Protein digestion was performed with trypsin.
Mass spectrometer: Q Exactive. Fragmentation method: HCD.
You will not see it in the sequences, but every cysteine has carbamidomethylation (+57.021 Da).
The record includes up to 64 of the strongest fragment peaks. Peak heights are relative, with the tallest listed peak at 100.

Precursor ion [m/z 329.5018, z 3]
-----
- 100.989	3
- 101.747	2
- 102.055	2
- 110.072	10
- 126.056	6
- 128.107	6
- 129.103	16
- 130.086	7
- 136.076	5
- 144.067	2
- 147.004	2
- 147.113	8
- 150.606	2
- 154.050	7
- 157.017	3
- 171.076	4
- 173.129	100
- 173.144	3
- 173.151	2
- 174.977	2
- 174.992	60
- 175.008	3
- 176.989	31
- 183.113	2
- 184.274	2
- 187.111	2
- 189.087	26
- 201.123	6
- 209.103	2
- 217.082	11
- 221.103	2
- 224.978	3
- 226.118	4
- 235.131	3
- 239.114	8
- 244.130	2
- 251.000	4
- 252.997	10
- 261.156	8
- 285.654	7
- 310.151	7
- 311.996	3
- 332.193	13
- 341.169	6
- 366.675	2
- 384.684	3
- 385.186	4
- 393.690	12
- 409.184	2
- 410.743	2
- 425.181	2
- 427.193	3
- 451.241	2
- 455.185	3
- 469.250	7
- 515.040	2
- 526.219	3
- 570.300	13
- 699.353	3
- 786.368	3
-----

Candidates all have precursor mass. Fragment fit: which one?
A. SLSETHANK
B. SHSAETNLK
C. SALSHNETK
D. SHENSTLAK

A, that is, SLSETHANK. Per candidate, the matched b and y ions number 10 for A, 1 for B, 1 for C and 1 for D.

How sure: very high
Interpreted peaks: 173.129 a2+, 189.087 SE-CO internal, 129.103 y1-H2O+, 332.193 y3+, 570.300 y5+, 393.690 y7++, 217.082 SE internal, 110.072 imm(H), 147.113 y1+, 239.114 TH internal, 261.156 y2+, 130.086 y1-NH3+, 285.654 y5++, 310.151 THA internal, 469.250 y4+, 341.169 y6-H2O++, 201.123 b2+, 235.131 y4++, 455.185 SETH internal, 384.684 y7-H2O++, 786.368 y7+, 102.055 imm(E), 209.103 HA internal, 244.130 y2-NH3+, 451.241 y4-H2O+, 221.103 TH-H2O internal, 183.113 b2-H2O+